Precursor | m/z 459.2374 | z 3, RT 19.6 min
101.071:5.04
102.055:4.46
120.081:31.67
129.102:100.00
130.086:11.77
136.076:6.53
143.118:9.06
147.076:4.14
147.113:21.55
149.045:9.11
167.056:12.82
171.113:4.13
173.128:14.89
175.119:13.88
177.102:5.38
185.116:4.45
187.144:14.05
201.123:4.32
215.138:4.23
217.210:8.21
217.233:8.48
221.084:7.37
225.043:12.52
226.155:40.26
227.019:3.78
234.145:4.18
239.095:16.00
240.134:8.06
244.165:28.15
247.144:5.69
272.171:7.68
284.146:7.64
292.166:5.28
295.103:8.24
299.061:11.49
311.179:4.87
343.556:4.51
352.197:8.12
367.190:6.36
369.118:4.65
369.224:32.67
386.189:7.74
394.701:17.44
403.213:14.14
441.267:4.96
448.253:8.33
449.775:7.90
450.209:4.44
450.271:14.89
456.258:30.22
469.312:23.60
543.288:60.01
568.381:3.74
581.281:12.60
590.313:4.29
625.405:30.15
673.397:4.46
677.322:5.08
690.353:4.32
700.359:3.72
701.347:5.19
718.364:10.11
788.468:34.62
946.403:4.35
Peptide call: KEKENGFSSPPR
Certainty: firm, 99%
Calculated monoisotopic mass: 1374.6892 Da; Share of listed intensity explained: 24%; Protein match: DNA topoisomerase 1 (Top1, Q04750); Residues: 106-117; Protein's organism: Mus musculus; Observed mass: 1374.690 Da
Interpreted peaks:
101.071:5.04 = unknown
102.055:4.46 = imm. E
120.081:31.67 = imm. F
129.102:100.00 = unknown
130.086:11.77 = unknown
136.076:6.53 = unknown
143.118:9.06 = unknown
147.076:4.14 = unknown
147.113:21.55 = unknown
149.045:9.11 = unknown
167.056:12.82 = unknown
171.113:4.13 = unknown
173.128:14.89 = unknown
175.119:13.88 = y1
177.102:5.38 = unknown
185.116:4.45 = y3^2
187.144:14.05 = unknown
201.123:4.32 = unknown
215.138:4.23 = unknown
217.210:8.21 = unknown
217.233:8.48 = unknown
221.084:7.37 = unknown
225.043:12.52 = unknown
226.155:40.26 = unknown
227.019:3.78 = unknown
234.145:4.18 = unknown
239.095:16.00 = unknown
240.134:8.06 = b2-H2O
244.165:28.15 = unknown
247.144:5.69 = unknown
272.171:7.68 = y2
284.146:7.64 = unknown
292.166:5.28 = unknown
295.103:8.24 = unknown
299.061:11.49 = unknown
311.179:4.87 = unknown
343.556:4.51 = unknown
352.197:8.12 = y3-NH3
367.190:6.36 = unknown
369.118:4.65 = unknown
369.224:32.67 = y3
386.189:7.74 = unknown
394.701:17.44 = unknown
403.213:14.14 = unknown
441.267:4.96 = unknown
448.253:8.33 = unknown
449.775:7.90 = unknown
450.209:4.44 = unknown
450.271:14.89 = unknown
456.258:30.22 = y4
469.312:23.60 = unknown
543.288:60.01 = y5
568.381:3.74 = unknown
581.281:12.60 = unknown
590.313:4.29 = unknown
625.405:30.15 = unknown
673.397:4.46 = unknown
677.322:5.08 = unknown
690.353:4.32 = y6
700.359:3.72 = unknown
701.347:5.19 = unknown
718.364:10.11 = unknown
788.468:34.62 = unknown
946.403:4.35 = unknown

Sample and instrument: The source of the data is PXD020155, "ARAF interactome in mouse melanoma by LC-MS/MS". The sample was sourced from Mus musculus. Sample conditions: strain: NRAS-mutated mouse melanoma cells; material: cultured melanoma cells; medium: HAM F-12 with 10% fetal bovine serum; extract: anti-ARAF immunoprecipitation, on-bead tryptic digest. Digestion protease: trypsin. The spectra come from Q Exactive HF-X, and fragmentation was by HCD.